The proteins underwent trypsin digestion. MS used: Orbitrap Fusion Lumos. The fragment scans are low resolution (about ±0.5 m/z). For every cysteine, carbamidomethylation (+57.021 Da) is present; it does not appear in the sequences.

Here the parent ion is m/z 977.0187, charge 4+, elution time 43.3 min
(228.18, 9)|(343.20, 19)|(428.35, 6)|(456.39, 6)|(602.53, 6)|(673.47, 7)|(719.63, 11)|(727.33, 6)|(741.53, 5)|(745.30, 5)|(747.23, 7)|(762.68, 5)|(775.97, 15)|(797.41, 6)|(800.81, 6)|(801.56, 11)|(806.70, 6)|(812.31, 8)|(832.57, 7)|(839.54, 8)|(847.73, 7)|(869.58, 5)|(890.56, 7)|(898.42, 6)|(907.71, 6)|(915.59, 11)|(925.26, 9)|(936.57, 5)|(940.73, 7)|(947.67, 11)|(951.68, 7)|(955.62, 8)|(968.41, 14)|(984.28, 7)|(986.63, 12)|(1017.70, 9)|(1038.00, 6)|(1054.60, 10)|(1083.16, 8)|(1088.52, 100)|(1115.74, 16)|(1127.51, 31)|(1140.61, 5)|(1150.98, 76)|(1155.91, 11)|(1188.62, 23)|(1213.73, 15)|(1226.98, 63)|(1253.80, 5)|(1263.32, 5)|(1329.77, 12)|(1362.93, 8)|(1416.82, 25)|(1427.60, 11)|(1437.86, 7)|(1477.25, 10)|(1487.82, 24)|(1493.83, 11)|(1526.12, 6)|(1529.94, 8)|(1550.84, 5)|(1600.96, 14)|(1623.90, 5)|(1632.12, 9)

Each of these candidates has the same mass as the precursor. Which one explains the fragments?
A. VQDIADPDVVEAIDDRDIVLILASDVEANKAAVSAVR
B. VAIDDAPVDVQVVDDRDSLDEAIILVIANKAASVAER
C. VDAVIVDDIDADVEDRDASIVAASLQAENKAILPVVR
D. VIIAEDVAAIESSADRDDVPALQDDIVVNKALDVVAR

Select A (VQDIADPDVVEAIDDRDIVLILASDVEANKAAVSAVR).

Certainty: near certain
Assignments: y6+ 602.53, y7+ 673.47, y8+ 801.56, y9+ 915.59, y10+ 986.63, y11+ 1115.74, y13+ 1329.77, y14+ 1416.82, y15+ 1487.82, y16+ 1600.96, y22++ 1155.91, y26++ 1362.93, y27++ 1427.60, y28++ 1477.25, y33+++ 1150.98, y34+++ 1188.62, y35+++ 1226.98, b2+ 228.18, b3+ 343.20, b4+ 456.39, b9-NH3+ 936.57, a4+ 428.35, y31+++ or b20-NH3++ 1088.52